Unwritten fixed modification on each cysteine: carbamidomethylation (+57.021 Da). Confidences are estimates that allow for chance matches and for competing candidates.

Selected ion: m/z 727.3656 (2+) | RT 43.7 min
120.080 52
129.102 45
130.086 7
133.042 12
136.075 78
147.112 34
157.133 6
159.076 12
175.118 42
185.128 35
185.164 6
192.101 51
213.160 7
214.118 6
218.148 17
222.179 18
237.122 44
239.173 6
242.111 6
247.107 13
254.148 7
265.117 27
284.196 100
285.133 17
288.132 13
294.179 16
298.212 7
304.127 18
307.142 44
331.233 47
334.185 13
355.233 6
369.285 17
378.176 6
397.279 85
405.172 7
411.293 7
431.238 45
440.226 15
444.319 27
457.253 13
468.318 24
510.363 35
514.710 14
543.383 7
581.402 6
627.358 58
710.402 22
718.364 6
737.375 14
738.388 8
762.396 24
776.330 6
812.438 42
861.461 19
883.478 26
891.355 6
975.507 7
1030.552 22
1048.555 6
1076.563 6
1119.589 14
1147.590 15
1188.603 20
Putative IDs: {"YTGTFAGQPVHFK selected as M+1": "90%"}
Mods: none | Molecular formula: C69H97N17O18 | Neutral mass: 1452.717 Da (M+1 peak) | Order not fixed by the main ion series: Y1-T2, G3-F5, G7-Q8, P9-V10
Fragment matches: 147.112: y1 +K, 294.179: y2 +F, 431.238: y3 +H, 627.358: y5 +PV, 812.438: y7 +GQ, 883.478: y8 +A, 1188.603: y11 +GTF, 265.117: b2 +YT, 129.102: y1-H2O, 130.086: y1-NH3, 738.388: y6-NH3, 247.107: b2-H2O, 304.127: b3-H2O, 405.172: b4-H2O, 237.122: a2, 334.185: int. PVH, 120.080: immonium F, 136.075: immonium Y
Likely co-fragmented peptide: RVFEMVVNTACK [z=2] - 307.142: y2, 378.176: y3, 762.396: b6, 861.461: b7, 975.507: b8, 1147.590: b10

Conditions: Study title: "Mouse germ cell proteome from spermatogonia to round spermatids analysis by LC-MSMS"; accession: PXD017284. Biological source: Mus musculus. Sample conditions: material: male germ cells; fraction: fraction 5. Peptides were produced with trypsin as the protease. Mass spectrometer Q Exactive HF, fragmentation HCD.